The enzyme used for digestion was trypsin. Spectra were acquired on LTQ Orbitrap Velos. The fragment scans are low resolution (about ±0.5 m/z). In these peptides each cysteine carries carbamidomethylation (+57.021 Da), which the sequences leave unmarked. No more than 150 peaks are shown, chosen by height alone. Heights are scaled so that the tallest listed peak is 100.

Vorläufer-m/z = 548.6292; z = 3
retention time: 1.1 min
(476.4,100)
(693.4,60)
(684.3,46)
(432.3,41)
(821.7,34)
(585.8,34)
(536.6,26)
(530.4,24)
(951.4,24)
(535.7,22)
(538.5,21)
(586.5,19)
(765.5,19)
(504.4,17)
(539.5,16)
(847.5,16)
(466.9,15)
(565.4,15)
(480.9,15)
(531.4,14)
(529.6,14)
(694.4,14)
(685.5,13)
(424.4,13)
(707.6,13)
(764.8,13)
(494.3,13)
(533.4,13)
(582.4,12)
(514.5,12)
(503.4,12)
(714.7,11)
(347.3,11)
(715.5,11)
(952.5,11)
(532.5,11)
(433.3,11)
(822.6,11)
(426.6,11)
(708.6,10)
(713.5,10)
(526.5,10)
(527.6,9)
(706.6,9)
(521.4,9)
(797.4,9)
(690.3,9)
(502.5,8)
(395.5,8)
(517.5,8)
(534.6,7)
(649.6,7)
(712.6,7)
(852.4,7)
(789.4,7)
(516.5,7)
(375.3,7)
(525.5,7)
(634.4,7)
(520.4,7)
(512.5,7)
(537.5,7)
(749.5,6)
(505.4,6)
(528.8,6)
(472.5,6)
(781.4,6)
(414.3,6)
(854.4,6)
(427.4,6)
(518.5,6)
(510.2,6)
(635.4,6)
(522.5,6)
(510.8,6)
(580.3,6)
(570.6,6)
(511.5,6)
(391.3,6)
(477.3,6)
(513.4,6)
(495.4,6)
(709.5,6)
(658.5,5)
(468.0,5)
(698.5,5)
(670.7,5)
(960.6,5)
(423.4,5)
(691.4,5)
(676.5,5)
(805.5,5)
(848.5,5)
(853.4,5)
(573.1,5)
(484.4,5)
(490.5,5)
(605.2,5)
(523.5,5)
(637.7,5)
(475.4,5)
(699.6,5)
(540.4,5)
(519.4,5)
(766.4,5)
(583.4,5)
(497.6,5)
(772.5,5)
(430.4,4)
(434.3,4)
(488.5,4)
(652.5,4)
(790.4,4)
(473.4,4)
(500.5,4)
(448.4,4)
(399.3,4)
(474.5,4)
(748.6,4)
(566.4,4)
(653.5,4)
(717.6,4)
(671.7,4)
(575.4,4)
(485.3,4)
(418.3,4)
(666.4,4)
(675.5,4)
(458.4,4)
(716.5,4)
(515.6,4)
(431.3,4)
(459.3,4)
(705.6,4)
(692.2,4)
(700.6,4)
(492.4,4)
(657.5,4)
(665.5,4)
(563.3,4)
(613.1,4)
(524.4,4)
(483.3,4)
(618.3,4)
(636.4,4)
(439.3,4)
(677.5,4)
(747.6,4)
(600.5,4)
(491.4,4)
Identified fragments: 684.3 (y5), 797.4 (y6 +I), 854.4 (y7 +G), 951.4 (y8 +P), 476.4 (y8²⁺), 494.3 (b5), 565.4 (b6 +A), 693.4 (b7 +Q), 847.5 (b9 +PG), 424.4 (b9²⁺), 960.6 (b10 +I), 480.9 (b10²⁺), 347.3 (b7²⁺ or y3), 495.4 (b5 M+1), 566.4 (b6 M+1), 685.5 (y5 M+1), 694.4 (b7 M+1), 848.5 (b9 M+1), 952.5 (y8 M+1)
Peptide call: LPLVAAQPGIW(kyn)M(ox)AEK [90%]
Modified residues: oxidation to kynurenine on W11 and oxidation on M12 | Molecular formula: C75H122N18O21S | Precursor error: -5.8 ppm | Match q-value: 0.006 | Measured neutral mass: 1642.866 Da | Order not fixed by the main ion series: L1-A5, W11-K15